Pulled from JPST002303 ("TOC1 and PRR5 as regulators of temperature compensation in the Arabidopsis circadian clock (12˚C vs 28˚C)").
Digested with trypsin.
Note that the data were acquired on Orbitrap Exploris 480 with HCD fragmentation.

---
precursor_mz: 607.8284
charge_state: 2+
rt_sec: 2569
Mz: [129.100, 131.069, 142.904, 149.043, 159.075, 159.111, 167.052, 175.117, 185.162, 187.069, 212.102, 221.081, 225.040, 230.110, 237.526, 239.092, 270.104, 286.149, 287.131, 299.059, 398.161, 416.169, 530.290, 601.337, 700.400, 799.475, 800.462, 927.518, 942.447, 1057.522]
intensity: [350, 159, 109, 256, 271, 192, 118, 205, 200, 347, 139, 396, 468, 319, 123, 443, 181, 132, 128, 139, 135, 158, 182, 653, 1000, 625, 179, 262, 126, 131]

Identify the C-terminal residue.
R, arginine.

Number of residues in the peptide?
11 residues long.

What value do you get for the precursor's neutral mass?
That works out to 1213.642 Da: (m/z − 1.00728) × 2.

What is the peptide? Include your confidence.
  DATQVVANLQR (99%)

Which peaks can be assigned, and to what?
700.400 is y6, 601.337 is y5, 799.475 is y7, 187.069 is b2, 230.110 is TQ internal, 159.075 is a2, 927.518 is y8, 175.117 is y1, 270.104 is b3-H2O, 416.169 is b4, 212.102 is TQ-H2O internal, 398.161 is b4-H2O, 286.149 is y2-NH3

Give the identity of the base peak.
m/z 700.400 is due to y6, that is, the last 6 residues (VANLQR), charge 1+.

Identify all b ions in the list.
b2 and b4.

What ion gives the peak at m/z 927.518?
m/z: 927.518 | Ion: y8 | Description: the last 8 residues (QVVANLQR), charge 1+

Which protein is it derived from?
Putative MO25-like protein At4g17270 (At4g17270, Q9M0M4), residues 101 to 111 (not unique: other genes encoding it, 5).